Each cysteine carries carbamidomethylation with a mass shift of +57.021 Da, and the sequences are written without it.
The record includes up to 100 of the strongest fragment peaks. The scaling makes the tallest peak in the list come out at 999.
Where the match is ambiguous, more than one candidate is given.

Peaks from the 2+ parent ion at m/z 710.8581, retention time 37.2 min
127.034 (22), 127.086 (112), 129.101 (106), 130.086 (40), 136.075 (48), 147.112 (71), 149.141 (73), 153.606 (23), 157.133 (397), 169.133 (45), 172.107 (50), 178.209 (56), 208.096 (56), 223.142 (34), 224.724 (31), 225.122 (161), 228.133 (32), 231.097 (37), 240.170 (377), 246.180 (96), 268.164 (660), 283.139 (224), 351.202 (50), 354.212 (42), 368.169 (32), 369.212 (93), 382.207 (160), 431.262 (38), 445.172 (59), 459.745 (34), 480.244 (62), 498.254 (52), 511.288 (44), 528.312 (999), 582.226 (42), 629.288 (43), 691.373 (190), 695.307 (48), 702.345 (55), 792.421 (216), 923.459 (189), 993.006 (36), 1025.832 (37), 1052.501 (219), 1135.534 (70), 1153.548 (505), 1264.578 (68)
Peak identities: 129.101 -> y(1)-H2O, 130.086 -> y(1)-NH3, 136.075 -> Imm-Y, 147.112 -> y(1), 228.133 -> internal QV, 231.097 -> internal TE, 240.170 -> a(2), 246.180 -> y(2), 268.164 -> b(2), 283.139 -> internal PGQ, 351.202 -> b(3)-H2O, 369.212 -> b(3), 382.207 -> internal PGQV, 431.262 -> y(4), 480.244 -> b(4)-H2O, 498.254 -> b(4), 511.288 -> y(5)-NH3, 528.312 -> y(5), 629.288 -> b(5), 691.373 -> y(6), 702.345 -> parent-NH3(2+), 792.421 -> y(7), 923.459 -> y(8), 1052.501 -> y(9), 1135.534 -> y(10)-H2O, 1153.548 -> y(10), 1264.578 -> y(11)-NH3
Top candidate: (+26.02)-IQTEMTYPGQVK, probability 0.85
Mods: an acetaldehyde adduct on the N-terminus; Monoisotopic mass: 1419.7068 Da; Explained intensity: 77%; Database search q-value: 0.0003; Source protein: Ribonuclease Y (rny, A5FNQ7); Species: Flavobacterium johnsoniae; Precursor neutral mass: 1419.702 Da

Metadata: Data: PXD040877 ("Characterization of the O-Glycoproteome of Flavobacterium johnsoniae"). Sample source (organism): Flavobacterium johnsoniae UW101. Experimental condition: strain: UW101; extract: SDS-PAGE gel bands, trypsin digest. The proteins had been digested by trypsin. Spectra from Orbitrap Fusion Lumos.